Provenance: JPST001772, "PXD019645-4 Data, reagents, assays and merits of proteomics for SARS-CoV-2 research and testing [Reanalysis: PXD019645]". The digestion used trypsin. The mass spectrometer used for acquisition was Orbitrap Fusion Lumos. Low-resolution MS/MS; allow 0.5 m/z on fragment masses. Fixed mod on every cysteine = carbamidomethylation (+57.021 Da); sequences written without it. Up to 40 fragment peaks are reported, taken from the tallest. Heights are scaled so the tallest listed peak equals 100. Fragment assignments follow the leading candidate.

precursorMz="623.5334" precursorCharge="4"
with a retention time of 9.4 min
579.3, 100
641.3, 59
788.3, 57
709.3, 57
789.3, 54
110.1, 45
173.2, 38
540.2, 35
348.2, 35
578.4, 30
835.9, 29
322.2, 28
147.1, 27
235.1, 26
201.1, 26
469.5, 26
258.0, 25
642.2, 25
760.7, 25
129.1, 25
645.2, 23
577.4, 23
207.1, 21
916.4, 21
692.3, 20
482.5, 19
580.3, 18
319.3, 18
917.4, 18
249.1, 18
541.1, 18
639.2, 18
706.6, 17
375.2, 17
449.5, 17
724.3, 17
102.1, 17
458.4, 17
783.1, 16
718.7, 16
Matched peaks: 147.1 = y1+ +K, 319.3 = y3+ +TA, 579.3 = y5+ +PY, 835.9 = y14++, 639.2 = y16+++ +DE, 235.1 = b2+ +M[Oxidation]S, 348.2 = b3+ +L, 577.4 = b5+ +QT, 692.3 = b6+ +D, 129.1 = y1-H2O+, 201.1 = y2-NH3+, 207.1 = a2+, 645.2 = b11++ or y11++, 110.1 = imm H, 580.3 = y5+ isotope
Putative peptide: M[Oxidation]SLQTDEDEHSIEMHLPYTAK
Confidence: confident
Elemental formula: C105H163N27O39S2
Monoisotopic mass: 2490.1043 Da
Mass error: +0.1 ppm
Bond coverage: 8 of 20
Observed mass: 2490.104 Da
Order not fixed by the main ion series: M1-S2, Q4-T5, D8-L16, P17-Y18, T19-A20